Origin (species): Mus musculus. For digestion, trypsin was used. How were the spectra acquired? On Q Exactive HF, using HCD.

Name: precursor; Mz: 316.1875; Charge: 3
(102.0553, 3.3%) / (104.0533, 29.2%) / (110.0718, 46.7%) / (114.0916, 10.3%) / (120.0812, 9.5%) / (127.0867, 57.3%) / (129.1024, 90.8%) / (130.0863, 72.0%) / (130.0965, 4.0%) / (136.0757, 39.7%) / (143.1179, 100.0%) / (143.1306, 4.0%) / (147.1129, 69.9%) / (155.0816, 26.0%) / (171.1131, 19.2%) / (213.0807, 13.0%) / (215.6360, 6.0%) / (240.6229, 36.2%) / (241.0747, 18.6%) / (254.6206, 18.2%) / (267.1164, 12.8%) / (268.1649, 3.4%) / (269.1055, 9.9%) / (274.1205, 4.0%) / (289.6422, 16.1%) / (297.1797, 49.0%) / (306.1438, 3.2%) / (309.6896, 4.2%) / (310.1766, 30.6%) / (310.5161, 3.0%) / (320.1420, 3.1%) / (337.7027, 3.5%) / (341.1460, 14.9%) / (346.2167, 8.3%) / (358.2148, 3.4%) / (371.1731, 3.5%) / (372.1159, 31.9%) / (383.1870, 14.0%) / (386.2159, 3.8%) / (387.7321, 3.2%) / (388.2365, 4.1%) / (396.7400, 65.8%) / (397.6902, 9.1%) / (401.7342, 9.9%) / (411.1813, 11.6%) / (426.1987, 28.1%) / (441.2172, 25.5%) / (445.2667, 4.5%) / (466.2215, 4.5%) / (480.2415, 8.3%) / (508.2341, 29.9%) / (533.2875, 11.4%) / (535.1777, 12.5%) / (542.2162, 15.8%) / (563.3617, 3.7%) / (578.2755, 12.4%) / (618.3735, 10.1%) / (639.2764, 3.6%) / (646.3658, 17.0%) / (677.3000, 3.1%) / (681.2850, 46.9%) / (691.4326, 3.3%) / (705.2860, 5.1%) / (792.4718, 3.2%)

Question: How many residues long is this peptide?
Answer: Its length is 8 residues.

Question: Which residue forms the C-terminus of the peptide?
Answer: Lysine (K).

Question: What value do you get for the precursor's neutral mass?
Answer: It comes to 945.541 Da, via (m/z − 1.00728) × 3.

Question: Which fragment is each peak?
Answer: F immonium at 120.0812, a2 at 127.0867, y1-H2O at 129.1024, y1-NH3 at 130.0863, y1 at 147.1129, b2 at 155.0816, y7 3+ at 297.1797, y5-NH3 2+ at 337.7027, y5 2+ at 346.2167, internal TQR at 386.2159, y6-H2O 2+ at 387.7321, y6 2+ at 396.7400, y7 2+ at 445.2667, y4 at 563.3617, y6 at 792.4718

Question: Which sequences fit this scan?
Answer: GPTQRFIK
Estimated confidence: very strong, 99%